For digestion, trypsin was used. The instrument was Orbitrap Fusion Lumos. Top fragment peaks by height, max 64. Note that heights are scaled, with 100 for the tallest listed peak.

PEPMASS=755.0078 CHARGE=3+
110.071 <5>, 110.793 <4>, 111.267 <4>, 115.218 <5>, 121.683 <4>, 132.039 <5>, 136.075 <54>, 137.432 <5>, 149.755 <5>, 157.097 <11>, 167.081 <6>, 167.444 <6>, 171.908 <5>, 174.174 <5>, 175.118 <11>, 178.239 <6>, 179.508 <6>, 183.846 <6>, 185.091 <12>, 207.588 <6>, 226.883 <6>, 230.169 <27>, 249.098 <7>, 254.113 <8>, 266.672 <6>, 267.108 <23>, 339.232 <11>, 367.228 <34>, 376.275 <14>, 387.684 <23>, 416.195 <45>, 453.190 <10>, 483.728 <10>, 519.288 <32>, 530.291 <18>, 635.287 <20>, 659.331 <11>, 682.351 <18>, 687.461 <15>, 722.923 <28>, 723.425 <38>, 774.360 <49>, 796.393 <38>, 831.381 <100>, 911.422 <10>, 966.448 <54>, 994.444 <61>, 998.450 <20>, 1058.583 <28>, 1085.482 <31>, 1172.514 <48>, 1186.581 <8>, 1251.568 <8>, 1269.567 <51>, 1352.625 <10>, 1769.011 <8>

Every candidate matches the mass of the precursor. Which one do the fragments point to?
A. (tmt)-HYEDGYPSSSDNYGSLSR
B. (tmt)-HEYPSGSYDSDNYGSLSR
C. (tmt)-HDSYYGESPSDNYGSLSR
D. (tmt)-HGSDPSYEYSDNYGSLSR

Answer: A
A count of matched b and y ions gives 18 for A, 8 for B, 7 for C and 7 for D.

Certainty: 0.99
Labelled peaks:
imm H 110.071
imm Y 136.075
int(PS-CO) 157.097
int(PS-H2O) 167.081
y1 175.118
int(PS) 185.091
cleaved tag 230.169
a1 339.232
b1 367.228
b4(2+) 387.684
b5(2+) 416.195
y5 519.288
b2 530.291
y12(2+) 635.287
b3 659.331
y6 682.351
b4 774.360
y7 796.393
b5 831.381
y8 911.422
a6 966.448
b6 994.444
y9 998.450
y10 1085.482
y11 1172.514
y12-H2O 1251.568
y12 1269.567